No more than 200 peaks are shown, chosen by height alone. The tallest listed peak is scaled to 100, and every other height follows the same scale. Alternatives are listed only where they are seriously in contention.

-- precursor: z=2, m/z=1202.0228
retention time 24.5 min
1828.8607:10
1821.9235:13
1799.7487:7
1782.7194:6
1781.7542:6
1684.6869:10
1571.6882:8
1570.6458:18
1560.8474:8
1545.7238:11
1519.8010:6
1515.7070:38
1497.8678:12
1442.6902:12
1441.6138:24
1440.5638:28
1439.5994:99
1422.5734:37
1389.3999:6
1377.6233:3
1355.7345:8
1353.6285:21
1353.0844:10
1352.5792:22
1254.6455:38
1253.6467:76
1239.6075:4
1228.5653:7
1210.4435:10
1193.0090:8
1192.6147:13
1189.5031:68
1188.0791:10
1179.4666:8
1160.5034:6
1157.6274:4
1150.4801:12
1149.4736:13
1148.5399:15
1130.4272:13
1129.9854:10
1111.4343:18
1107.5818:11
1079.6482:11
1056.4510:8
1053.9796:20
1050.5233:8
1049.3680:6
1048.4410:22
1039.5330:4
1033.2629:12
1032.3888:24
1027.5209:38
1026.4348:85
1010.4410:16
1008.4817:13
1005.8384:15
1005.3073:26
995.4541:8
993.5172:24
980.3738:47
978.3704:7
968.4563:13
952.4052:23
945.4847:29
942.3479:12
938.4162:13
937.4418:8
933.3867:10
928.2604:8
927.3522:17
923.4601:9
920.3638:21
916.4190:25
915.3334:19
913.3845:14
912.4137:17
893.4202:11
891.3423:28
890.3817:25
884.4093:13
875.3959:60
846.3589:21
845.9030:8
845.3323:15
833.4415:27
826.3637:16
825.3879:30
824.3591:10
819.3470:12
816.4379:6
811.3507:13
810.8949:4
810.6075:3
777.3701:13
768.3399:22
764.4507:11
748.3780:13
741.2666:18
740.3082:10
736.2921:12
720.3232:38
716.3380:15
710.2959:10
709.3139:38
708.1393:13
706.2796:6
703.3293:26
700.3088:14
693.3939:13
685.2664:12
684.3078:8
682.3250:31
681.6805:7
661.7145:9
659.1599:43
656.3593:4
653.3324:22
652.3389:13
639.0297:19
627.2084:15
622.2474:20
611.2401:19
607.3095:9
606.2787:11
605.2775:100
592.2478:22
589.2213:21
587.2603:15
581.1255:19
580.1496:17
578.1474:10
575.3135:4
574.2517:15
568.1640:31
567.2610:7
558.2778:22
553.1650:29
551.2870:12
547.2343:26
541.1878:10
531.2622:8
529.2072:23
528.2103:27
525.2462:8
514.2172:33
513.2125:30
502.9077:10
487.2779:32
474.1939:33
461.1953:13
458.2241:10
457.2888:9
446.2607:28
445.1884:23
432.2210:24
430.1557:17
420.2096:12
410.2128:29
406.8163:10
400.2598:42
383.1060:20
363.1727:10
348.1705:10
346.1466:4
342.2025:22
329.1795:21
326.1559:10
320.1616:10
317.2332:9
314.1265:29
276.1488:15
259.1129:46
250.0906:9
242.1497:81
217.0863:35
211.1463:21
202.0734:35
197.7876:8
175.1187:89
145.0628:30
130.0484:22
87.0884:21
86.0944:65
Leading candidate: IQFSEDLMSYYNSGYGQNMR (confidence 99%)
Modifications: none | Calculated monoisotopic mass: 2402.0307 Da | Precursor error: +0.1 ppm | Backbone bonds with an ion: 13 of 19 | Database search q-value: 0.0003 | Stretches of unproven order: I1-Q2, F3-E5, Y15-Q17, N18-M19
Explained peaks: {"605.2775": "b5", "1439.5994": "y12", "175.1187": "y1", "1026.4348": "y9", "242.1497": "b2", "1189.5031": "y10", "86.0944": "L/I immonium", "720.3232": "b6", "1422.5734": "y12-NH3", "825.3879": "y7", "891.3423": "y15-NH3^2", "528.2103": "internal SYYN", "445.1884": "internal SEDL", "768.3399": "y6", "1352.5792": "y11", "1570.6458": "y13", "912.4137": "y8", "587.2603": "b5-H2O", "420.2096": "y3", "606.2787": "b5 isotope", "458.2241": "b4-H2O", "1193.0090": "precursor-H2O^2", "1781.7542": "b15-NH3", "1377.6233": "b11"}

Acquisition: organism=Apis mellifera. Conditions of this sample: material: sperm; time: adult male, 2-3 weeks after emergence; method: MudPIT, strong cation exchange then C18, Agilent QTOF. Peptides were produced with trypsin as the protease.